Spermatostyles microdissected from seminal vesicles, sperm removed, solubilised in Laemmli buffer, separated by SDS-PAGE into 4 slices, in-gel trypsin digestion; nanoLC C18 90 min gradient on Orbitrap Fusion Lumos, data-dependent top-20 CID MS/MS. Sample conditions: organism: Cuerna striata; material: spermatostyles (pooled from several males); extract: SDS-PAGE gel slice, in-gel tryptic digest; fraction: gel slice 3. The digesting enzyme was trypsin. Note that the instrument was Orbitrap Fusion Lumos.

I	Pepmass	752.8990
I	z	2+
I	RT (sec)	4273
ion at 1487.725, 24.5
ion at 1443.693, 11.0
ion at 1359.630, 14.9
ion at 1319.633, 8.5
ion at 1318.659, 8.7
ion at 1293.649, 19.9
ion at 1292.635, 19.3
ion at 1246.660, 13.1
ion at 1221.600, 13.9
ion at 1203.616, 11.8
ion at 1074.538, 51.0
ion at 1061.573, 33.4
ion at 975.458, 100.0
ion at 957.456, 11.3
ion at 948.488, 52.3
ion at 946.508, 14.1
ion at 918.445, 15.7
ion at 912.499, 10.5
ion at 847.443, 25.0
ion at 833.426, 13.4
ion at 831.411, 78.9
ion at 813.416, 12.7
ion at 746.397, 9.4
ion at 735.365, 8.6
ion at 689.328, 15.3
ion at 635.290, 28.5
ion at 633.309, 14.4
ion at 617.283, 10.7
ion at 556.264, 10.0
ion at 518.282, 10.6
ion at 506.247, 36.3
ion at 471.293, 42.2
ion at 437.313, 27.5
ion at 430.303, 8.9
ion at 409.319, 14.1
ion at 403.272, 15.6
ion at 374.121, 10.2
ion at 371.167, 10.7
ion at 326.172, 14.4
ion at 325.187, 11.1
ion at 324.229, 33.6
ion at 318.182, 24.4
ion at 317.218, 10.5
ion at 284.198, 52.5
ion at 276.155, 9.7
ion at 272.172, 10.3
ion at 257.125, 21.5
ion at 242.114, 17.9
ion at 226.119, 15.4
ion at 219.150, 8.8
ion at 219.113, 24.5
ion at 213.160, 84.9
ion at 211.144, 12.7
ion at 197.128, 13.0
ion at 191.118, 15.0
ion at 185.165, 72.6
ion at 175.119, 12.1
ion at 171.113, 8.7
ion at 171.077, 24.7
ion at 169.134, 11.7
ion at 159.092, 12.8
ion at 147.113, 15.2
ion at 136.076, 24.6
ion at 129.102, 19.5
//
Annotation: 147.113 [y_1 +K], 276.155 [y_2 +E], 506.247 [y_4 +TE], 635.290 [y_5 +E], 831.411 [y_7 +PV], 918.445 [y_8 +S], 975.458 [y_9 +G], 1074.538 [y_10 +V], 1221.600 [y_11 +F], 1292.635 [y_12 +A], 213.160 [b_2 +IV], 284.198 [b_3 +A], 129.102 [y_1-H2O], 617.283 [y_5-H2O], 957.456 [y_9-H2O], 185.165 [a_2], 169.134 [internal PV-CO], 171.113 [internal VA], 191.118 [internal AF-CO], 197.128 [internal PV], 219.113 [internal AF], 242.114 [internal GSP], 318.182 [internal VAF], 326.172 [internal PVE], 556.264 [internal PVETE], 1293.649 [y_12 isotope]
Putative IDs:
1) IVAFVGSPVETEEK | 99%
Monoisotopic mass: 1503.7821 Da
Precursor error: +0.9 ppm
Backbone bonds with an ion: 10 of 13
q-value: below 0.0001
From protein: 26S proteasome non-ATPase regulatory subunit 4 (g.24399, A0A1B6EXY7)
Location: 108-121
Neutral mass: 1503.783 Da